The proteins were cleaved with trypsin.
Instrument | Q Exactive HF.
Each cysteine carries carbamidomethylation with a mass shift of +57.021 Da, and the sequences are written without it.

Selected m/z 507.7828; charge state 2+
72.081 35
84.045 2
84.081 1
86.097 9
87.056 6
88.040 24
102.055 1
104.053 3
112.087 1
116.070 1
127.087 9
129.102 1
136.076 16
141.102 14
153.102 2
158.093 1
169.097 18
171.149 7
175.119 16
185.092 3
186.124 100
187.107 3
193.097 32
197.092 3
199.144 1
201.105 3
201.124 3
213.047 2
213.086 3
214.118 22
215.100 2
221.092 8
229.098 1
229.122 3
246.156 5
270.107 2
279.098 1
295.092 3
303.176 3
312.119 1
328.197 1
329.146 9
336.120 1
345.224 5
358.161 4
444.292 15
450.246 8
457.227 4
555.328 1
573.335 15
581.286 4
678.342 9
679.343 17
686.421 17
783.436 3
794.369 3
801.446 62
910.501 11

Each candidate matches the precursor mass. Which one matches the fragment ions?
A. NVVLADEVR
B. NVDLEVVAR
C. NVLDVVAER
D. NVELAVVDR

Candidate B: NVDLEVVAR. Count the b and y ions that match: 3 for A, 9 for B, 4 for C and 3 for D.

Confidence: 0.99
Annotated peaks:
mz,ion
175.119,y1 +R
246.156,y2 +A
345.224,y3 +V
444.292,y4 +V
573.335,y5 +E
686.421,y6 +L
801.446,y7 +D
214.118,b2 +NV
329.146,b3 +D
158.093,y1-NH3
328.197,y3-NH3
555.328,y5-H2O
783.436,y7-H2O
197.092,b2-NH3
312.119,b3-NH3
87.056,a1
186.124,a2
171.149,internal VV-CO
187.107,internal VD-CO
199.144,internal VV
215.100,internal VD
358.161,internal DLE
457.227,internal VDLE
72.081,immonium V
84.045,immonium E-H2O
86.097,immonium L/I
88.040,immonium D
102.055,immonium E
112.087,immonium R-NH3